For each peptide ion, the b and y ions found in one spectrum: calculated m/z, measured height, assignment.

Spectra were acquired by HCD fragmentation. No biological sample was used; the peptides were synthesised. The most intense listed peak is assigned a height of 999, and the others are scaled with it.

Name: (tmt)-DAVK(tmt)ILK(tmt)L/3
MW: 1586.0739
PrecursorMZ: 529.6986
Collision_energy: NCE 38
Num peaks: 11
345.197 533 b1
416.234 266 b2
436.784 400 b4^2
489.360 400 y2
493.326 400 b5^2
515.303 266 b3
536.897 333 y5^2
549.868 400 b6^2
586.431 266 y6^2
602.444 400 y3
621.949 999 y7^2

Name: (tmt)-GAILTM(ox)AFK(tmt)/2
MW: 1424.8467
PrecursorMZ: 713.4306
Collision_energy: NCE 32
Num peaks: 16
287.192 210 b1
358.229 669 b2
376.276 619 y1
471.313 999 b3
523.344 380 y2
584.397 799 b4
594.381 400 y3
685.445 470 b5
741.417 100 y4
832.480 110 b6
842.464 240 y5
903.517 150 b7
955.548 240 y6
1050.586 110 b8
1068.632 120 y7
1139.670 40 y8

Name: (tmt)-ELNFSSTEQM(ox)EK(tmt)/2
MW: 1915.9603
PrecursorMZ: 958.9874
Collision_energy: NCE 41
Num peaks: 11
359.213 999 b1
376.276 390 y1
472.297 390 b2
505.318 200 y2
586.340 649 b3
733.408 230 b4
820.440 210 b5
907.472 110 b6
1008.520 80 b7
1137.562 140 b8
1265.621 70 b9

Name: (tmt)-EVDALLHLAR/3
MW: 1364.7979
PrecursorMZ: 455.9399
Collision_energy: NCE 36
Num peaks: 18
175.119 240 y1
246.156 180 y2
248.653 490 y4^2
305.195 70 y5^2
359.240 440 y3
361.737 10 y6^2
397.256 10 y7^2
458.281 120 b2
496.299 719 y4
504.290 20 b7^2
573.308 999 b3
609.383 340 y5
644.345 949 b4
722.467 40 y6
757.429 420 b5
793.504 20 y7
870.513 100 b6
908.531 20 y8

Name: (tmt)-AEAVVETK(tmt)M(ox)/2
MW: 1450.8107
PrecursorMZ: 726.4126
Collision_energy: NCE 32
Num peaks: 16
166.053 20 y1
301.207 320 b1
430.250 589 b2
501.287 629 b3
523.311 90 y2
600.355 879 b4
624.359 190 y3
643.890 999 b8^2
699.424 739 b5
753.401 180 y4
828.466 649 b6
852.470 250 y5
929.514 290 b7
951.538 110 y6
1022.575 150 y7
1151.618 120 y8

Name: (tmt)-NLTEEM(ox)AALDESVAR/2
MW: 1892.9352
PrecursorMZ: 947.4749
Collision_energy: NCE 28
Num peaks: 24
175.119 300 y1
246.156 70 y2
344.213 440 b1
345.224 50 y3
432.257 360 y4
457.297 400 b2
558.345 220 b3
561.299 999 y5
676.326 110 y6
687.387 280 b4
789.410 100 y7
816.430 280 b5
860.447 120 y8
931.484 150 y9
963.465 80 b6
1034.503 60 b7
1105.540 80 b8
1207.562 40 y11
1218.624 30 b9
1333.651 120 b10
1336.605 30 y12
1437.653 50 y13
1462.693 30 b11
1550.737 20 y14

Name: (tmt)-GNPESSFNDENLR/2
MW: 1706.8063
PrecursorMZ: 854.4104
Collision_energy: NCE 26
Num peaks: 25
175.119 310 y1
287.192 190 b1
288.203 70 y2
401.235 909 b2
402.246 340 y3
498.287 30 b3
531.289 999 y4
627.330 330 b4
646.315 50 y5
654.297 50 y11^2
711.318 20 y12^2
714.362 150 b5
760.358 60 y6
801.394 100 b6
907.427 60 y7
948.462 80 b7
994.459 70 y8
1062.505 50 b8
1081.491 170 y9
1177.532 420 b9
1306.575 110 b10
1307.586 370 y11
1420.618 60 b11
1421.629 80 y12
1533.702 80 b12

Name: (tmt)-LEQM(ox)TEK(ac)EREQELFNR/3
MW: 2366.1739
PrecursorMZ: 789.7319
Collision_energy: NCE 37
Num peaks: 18
175.119 999 y1
289.162 220 y2
343.254 589 b1
436.230 300 y3
472.297 789 b2
546.283 350 y8^2
549.314 609 y4
600.355 450 b3
610.805 60 y9^2
678.357 260 y5
695.857 549 y10^2
747.391 60 b4
760.379 799 y11^2
781.390 60 b10^2
806.416 390 y6
810.902 200 y12^2
909.941 120 b12^2
935.458 340 y7

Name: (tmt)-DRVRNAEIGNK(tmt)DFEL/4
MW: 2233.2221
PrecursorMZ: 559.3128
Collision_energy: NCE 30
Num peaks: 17
132.102 140 y1
261.145 20 y2
345.197 20 b1
357.535 80 b7^3
395.230 20 b8^3
408.213 10 y3
414.237 40 b9^3
452.251 70 b10^3
526.285 40 y7^2
535.799 70 b7^2
571.337 150 b11^3
592.341 20 b8^2
609.679 999 b12^3
620.852 40 b9^2
658.702 440 b13^3
677.873 20 b10^2
701.716 509 b14^3

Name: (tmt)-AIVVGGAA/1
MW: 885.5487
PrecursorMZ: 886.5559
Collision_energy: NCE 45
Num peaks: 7
301.207 849 b1
374.203 10 y5
414.291 999 b2
513.360 649 b3
612.428 130 b4
669.450 90 b5
726.471 50 b6

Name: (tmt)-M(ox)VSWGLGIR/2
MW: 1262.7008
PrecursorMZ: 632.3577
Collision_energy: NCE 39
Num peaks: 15
175.119 999 y1
288.203 50 y2
345.224 90 y3
377.206 160 b1
458.309 40 y4
476.274 60 b2
515.330 150 y5
563.306 60 b3
701.409 160 y6
749.385 20 b4
788.441 270 y7
806.407 100 b5
887.510 290 y8
919.491 30 b6
976.512 60 b7

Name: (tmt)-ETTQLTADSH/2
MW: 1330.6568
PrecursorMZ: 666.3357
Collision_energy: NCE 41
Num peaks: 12
156.077 999 y1
243.109 370 y2
358.136 80 y3
359.213 180 b1
429.173 40 y4
460.260 130 b2
530.221 20 y5
561.308 160 b3
689.367 350 b4
802.451 100 b5
903.498 40 b6
1089.562 30 b8

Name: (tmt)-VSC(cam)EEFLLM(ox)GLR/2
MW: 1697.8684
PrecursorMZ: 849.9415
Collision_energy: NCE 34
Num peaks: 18
175.119 659 y1
288.203 90 y2
329.239 999 b1
345.224 190 y3
416.271 240 b2
492.260 50 y4
576.301 120 b3
605.344 40 y5
705.344 220 b4
718.428 40 y6
834.386 460 b5
865.496 60 y7
981.455 380 b6
994.539 30 y8
1094.539 330 b7
1207.623 190 b8
1283.612 30 y10
1370.644 110 y11